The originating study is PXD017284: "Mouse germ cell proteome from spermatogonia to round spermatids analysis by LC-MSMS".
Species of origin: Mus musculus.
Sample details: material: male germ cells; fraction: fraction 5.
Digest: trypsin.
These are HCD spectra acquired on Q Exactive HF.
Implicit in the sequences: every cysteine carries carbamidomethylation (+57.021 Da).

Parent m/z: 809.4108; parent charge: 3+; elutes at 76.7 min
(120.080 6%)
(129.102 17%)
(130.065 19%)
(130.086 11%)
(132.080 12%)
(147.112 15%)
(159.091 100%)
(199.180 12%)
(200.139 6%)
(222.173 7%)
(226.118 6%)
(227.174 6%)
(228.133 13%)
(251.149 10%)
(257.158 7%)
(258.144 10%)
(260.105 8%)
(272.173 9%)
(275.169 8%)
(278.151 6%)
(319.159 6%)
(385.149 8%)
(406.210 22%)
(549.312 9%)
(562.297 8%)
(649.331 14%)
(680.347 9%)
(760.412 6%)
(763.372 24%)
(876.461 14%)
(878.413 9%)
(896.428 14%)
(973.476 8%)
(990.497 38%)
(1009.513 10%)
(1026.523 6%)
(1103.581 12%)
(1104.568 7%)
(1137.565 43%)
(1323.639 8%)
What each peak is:
147.112	y(1)
275.169	y(2)
406.210	y(3)
562.297	y(5)
649.331	y(6)
763.372	y(7)
876.461	y(8)
990.497	y(9)
1103.581	y(10)
227.174	b(2)
549.312	b(5)
680.347	b(6)
896.428	b(8)
1009.513	b(9)
1137.565	b(10)
1323.639	b(11)
129.102	y(1)-H2O
130.086	y(1)-NH3
257.158	y(2)-H2O
258.144	y(2)-NH3
973.476	y(9)-NH3
878.413	b(8)-H2O
199.180	a(2)
200.139	LN-CO internal
228.133	LN internal
260.105	MQ internal
159.091	imm. W
Possible identities: {"ILNAHMESLQWINLNSGVMQK": "99%"}
Formula: C106H172N30O31S2 | Calculated monoisotopic mass: 2425.2246 Da | Cleavages seen: 15 of 20 | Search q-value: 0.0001 | Protein: Nup62cl protein (Nup62cl, Q497V0) | Location: 290-310